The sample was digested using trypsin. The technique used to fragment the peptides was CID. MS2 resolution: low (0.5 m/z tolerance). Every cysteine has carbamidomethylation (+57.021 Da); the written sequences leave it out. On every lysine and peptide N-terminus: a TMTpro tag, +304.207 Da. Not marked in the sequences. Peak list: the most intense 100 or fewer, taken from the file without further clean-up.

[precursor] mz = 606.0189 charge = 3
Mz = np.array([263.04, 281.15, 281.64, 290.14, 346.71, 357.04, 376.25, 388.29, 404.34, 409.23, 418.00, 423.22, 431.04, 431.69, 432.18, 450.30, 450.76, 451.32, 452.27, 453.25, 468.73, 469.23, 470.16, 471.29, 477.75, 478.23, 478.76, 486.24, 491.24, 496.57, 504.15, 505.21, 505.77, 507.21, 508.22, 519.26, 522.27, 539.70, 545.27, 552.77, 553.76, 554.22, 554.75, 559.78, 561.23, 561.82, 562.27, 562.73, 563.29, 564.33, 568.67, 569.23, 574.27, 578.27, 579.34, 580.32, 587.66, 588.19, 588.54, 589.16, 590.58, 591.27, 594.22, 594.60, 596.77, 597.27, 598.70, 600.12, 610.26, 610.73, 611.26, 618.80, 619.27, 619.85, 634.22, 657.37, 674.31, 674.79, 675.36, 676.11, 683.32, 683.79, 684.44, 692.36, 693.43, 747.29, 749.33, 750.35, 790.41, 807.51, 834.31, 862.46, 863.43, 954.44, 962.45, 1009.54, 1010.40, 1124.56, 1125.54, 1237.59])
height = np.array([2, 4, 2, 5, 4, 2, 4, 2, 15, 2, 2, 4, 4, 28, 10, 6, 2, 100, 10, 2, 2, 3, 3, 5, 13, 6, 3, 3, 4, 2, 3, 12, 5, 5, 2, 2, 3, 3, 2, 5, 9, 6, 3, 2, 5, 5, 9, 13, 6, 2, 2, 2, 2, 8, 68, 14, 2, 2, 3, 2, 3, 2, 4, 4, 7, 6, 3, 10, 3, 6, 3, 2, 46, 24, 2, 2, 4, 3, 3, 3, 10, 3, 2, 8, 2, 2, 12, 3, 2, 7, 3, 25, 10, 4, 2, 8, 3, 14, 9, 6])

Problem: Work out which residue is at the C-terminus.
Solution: Lysine, written K.

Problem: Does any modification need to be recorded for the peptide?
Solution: None.

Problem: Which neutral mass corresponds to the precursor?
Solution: A neutral mass of 1815.035 Da follows from (m/z − 1.00728) × 3.

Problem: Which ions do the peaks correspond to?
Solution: 451.32 = y1+ +K, 579.34 = y2+ +Q, 807.51 = y4+ +DL, 954.44 = y5+ +F, 477.75 = y5++, 491.24 = b2+ +VS, 578.27 = b3+ +S, 749.33 = b5+ +NG, 862.46 = b6+ +I, 431.69 = b6++, 1009.54 = b7+ +F, 505.21 = b7++, 1237.59 = b9+ +DL, 619.27 = b9++, 683.32 = b10++ +Q, 562.27 = y2-NH3+, 376.25 = a1+, 404.34 = b1+ or y4++, 553.76 = b8-H2O++ or y7-H2O++, 562.73 = b8++ or y7++, 1124.56 = b8+ or y7+, 600.12 = p-H2O+++, 452.27 = y1+ iso1, 580.32 = y2+ iso1, 750.35 = b5+ iso1, 863.43 = b6+ iso1, 1010.40 = b7+ iso1

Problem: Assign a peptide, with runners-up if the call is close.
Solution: VSSNGIFDLQK - near certain, 99%